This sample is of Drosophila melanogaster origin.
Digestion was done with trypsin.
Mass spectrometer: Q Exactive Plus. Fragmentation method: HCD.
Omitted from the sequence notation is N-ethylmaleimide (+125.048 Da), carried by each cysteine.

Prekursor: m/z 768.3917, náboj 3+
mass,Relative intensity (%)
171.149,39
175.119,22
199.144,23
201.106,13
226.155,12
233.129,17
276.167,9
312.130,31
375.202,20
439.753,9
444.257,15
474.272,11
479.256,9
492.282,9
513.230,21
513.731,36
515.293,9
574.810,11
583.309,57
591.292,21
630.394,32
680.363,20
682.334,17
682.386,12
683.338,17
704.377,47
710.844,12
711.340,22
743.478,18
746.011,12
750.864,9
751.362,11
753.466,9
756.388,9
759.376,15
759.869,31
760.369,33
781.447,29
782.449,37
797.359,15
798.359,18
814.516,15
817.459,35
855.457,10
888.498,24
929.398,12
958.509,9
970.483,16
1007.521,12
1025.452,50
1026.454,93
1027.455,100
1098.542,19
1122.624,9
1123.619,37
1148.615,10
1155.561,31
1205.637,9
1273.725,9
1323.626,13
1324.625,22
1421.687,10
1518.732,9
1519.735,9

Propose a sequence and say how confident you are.
  IERLEDVDQGPYAIIM[Oxidation]APTR - high

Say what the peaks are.
175.119 [y1 +R] | 276.167 [y2 +T] | 444.257 [y4 +AP] | 591.292 [y5 +M[Oxidation]] | 704.377 [y6 +I] | 817.459 [y7 +I] | 888.498 [y8 +A] | 1148.615 [y10 +PY] | 574.810 [y10++] | 1205.637 [y11 +G] | 756.388 [b6] | 855.457 [b7 +V] | 970.483 [b8 +D] | 1098.542 [b9 +Q] | 1155.561 [b10 +G] | 753.466 [y7-CH4SO]

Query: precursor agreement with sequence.
Theory gives m/z 768.3949; the error is then -4.1 ppm.

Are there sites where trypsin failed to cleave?
Missed cleavages: 1; C-terminal to R3.

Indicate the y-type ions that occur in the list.
y1, y2, y4, y5, y6, y7, y8, y10 and y11.

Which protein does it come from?
Probable ATP-dependent RNA helicase DDX23 (Dmel\CG10333, Q9VJ74), residues 462 to 481 (not unique: other genes encoding it, 1).